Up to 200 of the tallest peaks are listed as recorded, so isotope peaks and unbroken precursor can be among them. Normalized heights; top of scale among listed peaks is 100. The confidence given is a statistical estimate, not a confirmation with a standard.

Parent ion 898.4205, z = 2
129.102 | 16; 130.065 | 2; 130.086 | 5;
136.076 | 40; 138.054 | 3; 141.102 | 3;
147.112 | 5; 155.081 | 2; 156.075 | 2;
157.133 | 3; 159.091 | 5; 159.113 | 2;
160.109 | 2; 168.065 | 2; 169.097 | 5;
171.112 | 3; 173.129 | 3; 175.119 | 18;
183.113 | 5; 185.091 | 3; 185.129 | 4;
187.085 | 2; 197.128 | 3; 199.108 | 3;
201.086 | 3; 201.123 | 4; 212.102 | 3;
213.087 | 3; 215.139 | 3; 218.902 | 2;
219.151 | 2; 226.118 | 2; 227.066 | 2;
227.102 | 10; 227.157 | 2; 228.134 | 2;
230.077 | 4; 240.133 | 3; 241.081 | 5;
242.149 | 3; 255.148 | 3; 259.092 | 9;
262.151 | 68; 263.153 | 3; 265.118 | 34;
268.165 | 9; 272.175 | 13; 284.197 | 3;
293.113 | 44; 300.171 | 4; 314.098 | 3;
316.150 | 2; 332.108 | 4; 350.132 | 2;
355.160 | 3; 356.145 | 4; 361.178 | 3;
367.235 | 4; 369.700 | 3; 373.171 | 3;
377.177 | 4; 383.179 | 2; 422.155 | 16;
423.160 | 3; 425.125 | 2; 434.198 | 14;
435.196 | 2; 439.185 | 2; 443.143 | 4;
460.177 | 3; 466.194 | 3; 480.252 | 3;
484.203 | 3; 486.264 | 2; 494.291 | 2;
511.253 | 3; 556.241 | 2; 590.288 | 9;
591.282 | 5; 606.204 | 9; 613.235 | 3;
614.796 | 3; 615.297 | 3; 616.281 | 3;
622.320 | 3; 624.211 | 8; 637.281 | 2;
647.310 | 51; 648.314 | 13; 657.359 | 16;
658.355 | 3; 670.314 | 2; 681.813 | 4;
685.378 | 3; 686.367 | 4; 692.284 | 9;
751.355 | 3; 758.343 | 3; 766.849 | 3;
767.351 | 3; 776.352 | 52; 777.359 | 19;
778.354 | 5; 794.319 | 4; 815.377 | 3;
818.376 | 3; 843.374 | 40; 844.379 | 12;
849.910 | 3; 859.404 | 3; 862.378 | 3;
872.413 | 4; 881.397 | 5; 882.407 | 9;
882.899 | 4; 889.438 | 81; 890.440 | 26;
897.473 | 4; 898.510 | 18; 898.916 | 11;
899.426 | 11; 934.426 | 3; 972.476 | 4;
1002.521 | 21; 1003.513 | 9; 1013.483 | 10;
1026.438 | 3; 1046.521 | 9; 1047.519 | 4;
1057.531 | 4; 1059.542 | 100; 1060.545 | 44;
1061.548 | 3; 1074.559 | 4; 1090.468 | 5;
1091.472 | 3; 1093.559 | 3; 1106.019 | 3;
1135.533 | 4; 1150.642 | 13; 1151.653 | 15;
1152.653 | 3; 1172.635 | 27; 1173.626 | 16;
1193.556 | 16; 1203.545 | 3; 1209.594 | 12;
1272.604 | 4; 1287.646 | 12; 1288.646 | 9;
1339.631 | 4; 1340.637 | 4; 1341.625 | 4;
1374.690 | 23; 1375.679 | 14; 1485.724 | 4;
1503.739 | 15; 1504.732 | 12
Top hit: YEESDLGLLEGGVGDSR, 0.99
Modifications: none | Monoisotopic mass: 1794.8272 Da | Precursor mass error: -0.4 ppm | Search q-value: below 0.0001 | Organism: Mus musculus | Observed mass: 1794.826 Da
Annotation: 136.076 Y immonium, 171.112 internal LG, 175.119 y1, 241.081 internal EE-H2O, 259.092 internal EE, 262.151 y2, 263.153 y2 isotope, 265.118 a2, 284.197 internal LGL, 293.113 b2, 314.098 internal ESD-H2O, 316.150 internal SDL, 332.108 internal ESD, 373.171 internal SDLG, 377.177 y3, 422.155 b3, 423.160 b3 isotope, 434.198 y4, 590.288 y6, 606.204 b5-H2O, 624.211 b5, 647.310 y7, 648.314 y7 isotope, 758.343 y8-H2O, 776.352 y8, 777.359 y8 isotope, 794.319 b7, 872.413 y9-NH3, 889.438 y9, 890.440 y9 isotope, 1002.521 y10, 1059.542 y11, 1060.545 y11 isotope, 1061.548 y11 2nd isotope, 1172.635 y12, 1287.646 y13, 1288.646 y13 isotope, 1374.690 y14, 1485.724 y15-H2O, 1503.739 y15, 1504.732 y15 isotope

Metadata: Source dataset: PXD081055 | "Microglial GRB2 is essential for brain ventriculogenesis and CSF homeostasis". The specimen is from Mus musculus. Sample details: material: whole brain; genotype: wild type (Grb2 fl/fl control). The peptides result from digestion with trypsin. The measurements used Q Exactive Plus as the mass spectrometer and HCD for fragmentation.